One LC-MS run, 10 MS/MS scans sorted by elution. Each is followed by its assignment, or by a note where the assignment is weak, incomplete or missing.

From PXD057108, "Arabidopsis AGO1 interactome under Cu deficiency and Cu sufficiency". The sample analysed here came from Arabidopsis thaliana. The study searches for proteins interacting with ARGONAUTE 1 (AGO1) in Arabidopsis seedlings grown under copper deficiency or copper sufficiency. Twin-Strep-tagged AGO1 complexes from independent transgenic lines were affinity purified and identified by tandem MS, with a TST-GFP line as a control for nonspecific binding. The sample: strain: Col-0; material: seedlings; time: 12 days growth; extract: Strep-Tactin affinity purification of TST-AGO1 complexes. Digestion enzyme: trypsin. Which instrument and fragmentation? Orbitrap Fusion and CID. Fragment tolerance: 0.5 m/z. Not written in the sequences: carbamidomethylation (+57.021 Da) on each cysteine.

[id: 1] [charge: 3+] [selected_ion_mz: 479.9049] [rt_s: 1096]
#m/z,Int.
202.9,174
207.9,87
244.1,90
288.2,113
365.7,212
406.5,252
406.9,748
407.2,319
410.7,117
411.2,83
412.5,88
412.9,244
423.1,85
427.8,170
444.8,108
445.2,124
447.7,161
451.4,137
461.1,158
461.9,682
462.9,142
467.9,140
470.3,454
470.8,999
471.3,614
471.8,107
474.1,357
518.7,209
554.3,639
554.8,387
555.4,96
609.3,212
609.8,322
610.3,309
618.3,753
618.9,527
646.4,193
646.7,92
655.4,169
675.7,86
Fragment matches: 407.2 -> y(3) +PYK; 410.7 -> y(6)^2 +KER; 518.7 -> y(8)^2 +SE; 554.3 -> y(9)^2 +A; 675.7 -> y(11)^2 +DQ; 202.9 -> b(2) +SD; 646.4 -> b(11)^2; 618.3 -> y(10)^2 or b(6); 474.1 -> precursor-18^3
Best candidate: SDQASEKERPYK, secure, 99%
Monoisotopic mass: 1436.6896 Da
Precursor error: +2.3 ppm
Share of listed intensity explained: 26%
Precursor neutral mass: 1436.693 Da

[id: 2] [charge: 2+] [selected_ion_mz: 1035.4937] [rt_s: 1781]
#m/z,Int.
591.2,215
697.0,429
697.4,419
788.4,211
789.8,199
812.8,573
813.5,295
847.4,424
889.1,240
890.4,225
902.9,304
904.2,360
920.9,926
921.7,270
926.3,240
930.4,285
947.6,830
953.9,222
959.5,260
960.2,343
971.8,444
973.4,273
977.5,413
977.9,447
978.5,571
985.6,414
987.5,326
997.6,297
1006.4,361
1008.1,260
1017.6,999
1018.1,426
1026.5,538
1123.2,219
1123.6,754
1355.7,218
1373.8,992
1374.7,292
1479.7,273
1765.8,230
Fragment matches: 591.2 -> y(6); 947.6 -> y(9) +CPV; 1373.8 -> y(13); 812.8 -> y(16)^2 +GGH; 697.4 -> b(7); 1123.6 -> b(11); 1479.7 -> b(14) +CPV; 1765.8 -> b(17) +KGT; 1355.7 -> y(13)-18; 1026.5 -> precursor-18^2; 1374.7 -> y(13)+i
Best candidate: ICGDGGHPTIDCPVKGTTGK, probable, 90%
Monoisotopic mass: 2068.9670 Da
Precursor error: +2.8 ppm
Share of listed intensity explained: 33%
Precursor neutral mass: 2068.973 Da

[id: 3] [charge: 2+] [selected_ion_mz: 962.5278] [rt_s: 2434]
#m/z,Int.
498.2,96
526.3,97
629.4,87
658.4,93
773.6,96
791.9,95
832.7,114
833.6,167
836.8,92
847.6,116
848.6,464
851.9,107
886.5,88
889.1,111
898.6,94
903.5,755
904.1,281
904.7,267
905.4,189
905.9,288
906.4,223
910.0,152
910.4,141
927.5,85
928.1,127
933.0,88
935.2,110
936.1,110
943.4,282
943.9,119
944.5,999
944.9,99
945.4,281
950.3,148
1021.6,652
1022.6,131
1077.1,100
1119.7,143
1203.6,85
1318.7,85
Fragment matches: 903.5 -> y(8); 1119.7 -> y(10) +TD; 1021.6 -> b(9); 886.5 -> y(8)-17; 906.4 -> b(8) or y(16)^2; 1022.6 -> b(9)+i
Best candidate: IYAIDTKTDPKAPSLYK, probable, 90%
Monoisotopic mass: 1923.0353 Da
Precursor error: +3.0 ppm
Share of listed intensity explained: 25%
Precursor neutral mass: 1923.041 Da

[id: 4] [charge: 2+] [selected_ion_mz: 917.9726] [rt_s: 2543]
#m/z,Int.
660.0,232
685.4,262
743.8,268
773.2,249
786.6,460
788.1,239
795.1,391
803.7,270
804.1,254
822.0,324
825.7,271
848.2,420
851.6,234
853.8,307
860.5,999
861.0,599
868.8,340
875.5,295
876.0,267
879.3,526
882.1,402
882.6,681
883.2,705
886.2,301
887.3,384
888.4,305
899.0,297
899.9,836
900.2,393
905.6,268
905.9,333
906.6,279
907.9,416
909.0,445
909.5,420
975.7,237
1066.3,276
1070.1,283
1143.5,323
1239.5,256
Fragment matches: 882.6 -> y(9); 1143.5 -> y(11) +NF; 1239.5 -> y(12)-18; 909.0 -> precursor-18^2
Best candidate: YGVEENNFGTAPLKAPK, uncertain, 60%
Precursor neutral mass: 1833.931 Da

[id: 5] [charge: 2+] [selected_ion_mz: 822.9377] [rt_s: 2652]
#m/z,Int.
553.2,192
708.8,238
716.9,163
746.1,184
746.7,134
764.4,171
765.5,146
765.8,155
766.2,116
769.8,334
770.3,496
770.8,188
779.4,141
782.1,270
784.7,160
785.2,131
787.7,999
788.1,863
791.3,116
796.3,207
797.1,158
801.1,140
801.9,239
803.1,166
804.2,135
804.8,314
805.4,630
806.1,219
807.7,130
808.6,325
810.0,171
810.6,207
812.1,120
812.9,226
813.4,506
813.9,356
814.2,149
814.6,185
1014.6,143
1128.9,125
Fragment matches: 1014.6 -> y(9); 813.9 -> precursor-18^2
Best candidate: VCASVNLADELKTPK, uncertain, 60%
Precursor neutral mass: 1643.861 Da

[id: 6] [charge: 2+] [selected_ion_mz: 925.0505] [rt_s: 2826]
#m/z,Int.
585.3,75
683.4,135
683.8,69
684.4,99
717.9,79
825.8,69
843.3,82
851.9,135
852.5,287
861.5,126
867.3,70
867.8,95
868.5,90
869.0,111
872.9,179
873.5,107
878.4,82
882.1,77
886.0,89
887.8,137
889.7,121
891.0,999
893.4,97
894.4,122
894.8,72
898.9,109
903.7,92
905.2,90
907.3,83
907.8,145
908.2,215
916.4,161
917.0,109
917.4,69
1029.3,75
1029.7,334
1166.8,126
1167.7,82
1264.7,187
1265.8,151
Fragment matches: 585.3 -> y(5); 1166.8 -> y(10); 683.8 -> y(12)^2 +SI; 683.4 -> b(6); 893.4 -> b(8) +PL; 1264.7 -> b(11) +EEL; 1167.7 -> y(10)+i; 1265.8 -> b(11)+i
Best candidate: NRVISIPLEELPNKVK, probable, 90%
Monoisotopic mass: 1848.0833 Da
Precursor error: +1.7 ppm
Share of listed intensity explained: 16%
Precursor neutral mass: 1848.086 Da

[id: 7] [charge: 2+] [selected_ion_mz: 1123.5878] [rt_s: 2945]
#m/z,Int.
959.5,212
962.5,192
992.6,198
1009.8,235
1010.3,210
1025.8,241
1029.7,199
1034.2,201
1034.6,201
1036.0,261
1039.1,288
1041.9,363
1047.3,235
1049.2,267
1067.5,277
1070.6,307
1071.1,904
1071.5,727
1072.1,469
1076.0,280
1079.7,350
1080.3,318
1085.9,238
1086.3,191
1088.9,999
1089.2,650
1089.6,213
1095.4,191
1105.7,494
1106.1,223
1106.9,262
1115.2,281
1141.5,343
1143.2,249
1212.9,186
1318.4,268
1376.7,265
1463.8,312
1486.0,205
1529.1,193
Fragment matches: 1141.5 -> y(11); 1212.9 -> y(12) +A; 1034.6 -> b(9); 1105.7 -> b(10) +A
Best candidate: LKEENGLSYAPDQILVSNGAK, uncertain, 60%
Precursor neutral mass: 2245.161 Da

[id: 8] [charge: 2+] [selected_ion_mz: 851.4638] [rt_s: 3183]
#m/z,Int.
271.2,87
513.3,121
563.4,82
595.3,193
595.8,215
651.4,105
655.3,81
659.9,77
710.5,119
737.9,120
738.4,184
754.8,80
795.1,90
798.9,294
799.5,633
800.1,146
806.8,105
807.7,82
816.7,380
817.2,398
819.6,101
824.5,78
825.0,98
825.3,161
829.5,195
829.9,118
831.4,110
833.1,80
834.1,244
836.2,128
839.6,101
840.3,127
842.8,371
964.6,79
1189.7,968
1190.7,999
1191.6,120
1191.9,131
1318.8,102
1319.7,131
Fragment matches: 563.4 -> y(4); 1189.7 -> y(10); 595.3 -> y(10)^2; 1318.8 -> y(11) +E; 659.9 -> y(11)^2; 271.2 -> b(3) +GNV; 513.3 -> b(5) +LE; 842.8 -> precursor-18^2
Best candidate: GNVLEPEGTIEIKFR, probable, 90%
Monoisotopic mass: 1700.9097 Da
Precursor error: +1.9 ppm
Share of listed intensity explained: 25%
Precursor neutral mass: 1700.913 Da

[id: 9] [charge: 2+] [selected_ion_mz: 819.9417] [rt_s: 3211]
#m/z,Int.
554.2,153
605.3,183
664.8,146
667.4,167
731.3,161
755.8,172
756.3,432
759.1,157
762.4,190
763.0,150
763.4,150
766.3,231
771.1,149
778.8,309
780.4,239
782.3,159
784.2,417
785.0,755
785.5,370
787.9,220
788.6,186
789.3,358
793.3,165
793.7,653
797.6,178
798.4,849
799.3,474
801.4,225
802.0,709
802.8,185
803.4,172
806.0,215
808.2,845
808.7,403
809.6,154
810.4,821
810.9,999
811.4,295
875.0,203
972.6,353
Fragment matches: 731.3 -> y(7); 972.6 -> y(9) +LQ; 554.2 -> b(4); 667.4 -> b(5) +I; 780.4 -> b(6) +L; 762.4 -> b(6)-18; 810.9 -> precursor-18^2
Best candidate: FYDKILQEEIGGVK, probable, 90%
Monoisotopic mass: 1637.8665 Da
Precursor error: +1.4 ppm
Share of listed intensity explained: 17%
From protein: Eukaryotic translation initiation factor 3 subunit I (TIF3I1, Q38884)
Precursor neutral mass: 1637.869 Da

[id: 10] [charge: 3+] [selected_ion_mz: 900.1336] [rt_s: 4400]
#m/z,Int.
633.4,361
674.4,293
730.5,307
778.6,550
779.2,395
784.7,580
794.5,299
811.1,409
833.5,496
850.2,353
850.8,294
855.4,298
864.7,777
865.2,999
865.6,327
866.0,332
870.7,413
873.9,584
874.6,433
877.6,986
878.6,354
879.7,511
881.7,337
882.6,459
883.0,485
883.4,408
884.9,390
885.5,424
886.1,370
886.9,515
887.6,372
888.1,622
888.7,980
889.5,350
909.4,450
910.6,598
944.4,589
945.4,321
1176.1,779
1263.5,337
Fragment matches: 1176.1 -> y(24)^2; 944.4 -> b(11); 855.4 -> b(10)-18; 945.4 -> b(11)+i
Best candidate: SSSSAAALTPAPSAHGSFSSSKLPPSLR, uncertain, 60%
Precursor neutral mass: 2697.379 Da